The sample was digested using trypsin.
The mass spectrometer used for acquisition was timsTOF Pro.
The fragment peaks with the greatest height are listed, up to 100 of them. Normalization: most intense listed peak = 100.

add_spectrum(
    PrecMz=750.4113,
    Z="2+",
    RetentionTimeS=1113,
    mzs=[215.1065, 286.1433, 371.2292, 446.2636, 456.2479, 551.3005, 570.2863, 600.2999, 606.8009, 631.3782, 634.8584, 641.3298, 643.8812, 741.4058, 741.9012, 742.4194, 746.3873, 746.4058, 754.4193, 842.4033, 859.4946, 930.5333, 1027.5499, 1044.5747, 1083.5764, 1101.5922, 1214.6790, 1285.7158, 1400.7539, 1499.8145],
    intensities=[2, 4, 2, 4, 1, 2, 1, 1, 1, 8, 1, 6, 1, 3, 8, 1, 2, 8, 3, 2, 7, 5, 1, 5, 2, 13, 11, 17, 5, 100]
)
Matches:
* VDALGNAIDGKGEIK - 99%
Elemental formula: C64H110N18O23
Precursor mass error: +5.9 ppm
Backbone bonds with an ion: 10 of 14
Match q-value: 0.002
Measured neutral mass: 1498.808 Da
Order taken from the database: G10-K11, G12-K15
What each peak is:
ion	m/z
b2	215.1065
b3	286.1433
y3-H2O	371.2292
y4	446.2636
b5	456.2479
y11²⁺	551.3005
b6	570.2863
y6	631.3782
y13-NH3²⁺	634.8584
b7	641.3298
parent-H2O²⁺	741.4058
parent-NH3²⁺	741.9012
y7	746.4058
b8	754.4193
y8	859.4946
y9	930.5333
y10-NH3	1027.5499
y10	1044.5747
y11-H2O	1083.5764
y11	1101.5922
y12	1214.6790
y13	1285.7158
y14	1400.7539
parent	1499.8145